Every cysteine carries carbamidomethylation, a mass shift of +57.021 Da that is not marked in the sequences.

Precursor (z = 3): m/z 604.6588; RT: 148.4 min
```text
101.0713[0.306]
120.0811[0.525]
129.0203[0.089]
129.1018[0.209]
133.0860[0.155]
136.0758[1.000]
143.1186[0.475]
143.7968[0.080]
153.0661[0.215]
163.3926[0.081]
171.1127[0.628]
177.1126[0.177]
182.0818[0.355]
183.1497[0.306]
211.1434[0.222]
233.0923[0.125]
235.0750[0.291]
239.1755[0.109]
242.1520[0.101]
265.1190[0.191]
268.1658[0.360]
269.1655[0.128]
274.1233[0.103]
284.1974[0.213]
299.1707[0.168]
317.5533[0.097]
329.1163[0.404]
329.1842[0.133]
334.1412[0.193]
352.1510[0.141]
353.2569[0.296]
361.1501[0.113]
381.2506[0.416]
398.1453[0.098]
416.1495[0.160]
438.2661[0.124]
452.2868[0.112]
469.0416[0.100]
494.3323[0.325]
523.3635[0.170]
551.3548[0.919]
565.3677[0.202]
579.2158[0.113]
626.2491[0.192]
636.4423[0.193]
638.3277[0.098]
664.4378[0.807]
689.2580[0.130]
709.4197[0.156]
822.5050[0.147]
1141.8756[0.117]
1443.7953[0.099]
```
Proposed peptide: VALPIGIIASGIQYSM(+15.99)Y
Estimated confidence: 99%
Mods: oxidation on M16 | Chemical formula: C84H134N18O24S | Precursor error: +0.4 ppm | Bond coverage: 10 of 16 | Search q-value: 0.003 | Species: Saccharomyces cerevisiae | Neutral mass: 1810.955 Da | Cleavage: one end was not made by the enzyme | Residues whose order the peaks leave open: V1-A2, I8-Q13
What each peak is: {"immonium Q": 101.0713, "immonium Y": 136.0758, "a2": 143.1186, "b2": 171.1127, "y1": 182.0818, "internal-LP-CO": 183.1497, "internal-LP": 211.1434, "internal-SM(+15.99)": 235.0750, "internal-IQ": 242.1520, "y2-CH4SO": 265.1190, "internal-PIG": 268.1658, "b3": 284.1974, "internal-GIQ": 299.1707, "y2": 329.1163, "internal-IASG": 329.1842, "y3-CH4SO": 352.1510, "a4": 353.2569, "b4": 381.2506, "y3": 416.1495, "b5": 494.3323, "a6": 523.3635, "b6": 551.3548, "internal-PIGIIA": 565.3677, "y4": 579.2158, "a7": 636.4423, "b7": 664.4378, "y5-H2O": 689.2580}

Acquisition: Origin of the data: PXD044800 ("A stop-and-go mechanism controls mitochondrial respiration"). Organism: Saccharomyces cerevisiae. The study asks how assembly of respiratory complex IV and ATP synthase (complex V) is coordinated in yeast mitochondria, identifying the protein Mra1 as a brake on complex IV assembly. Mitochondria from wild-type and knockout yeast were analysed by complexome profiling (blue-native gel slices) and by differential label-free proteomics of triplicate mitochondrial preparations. The sample: material: mitochondria. Protease for the digest: trypsin. MS/MS acquired on Orbitrap Exploris 480.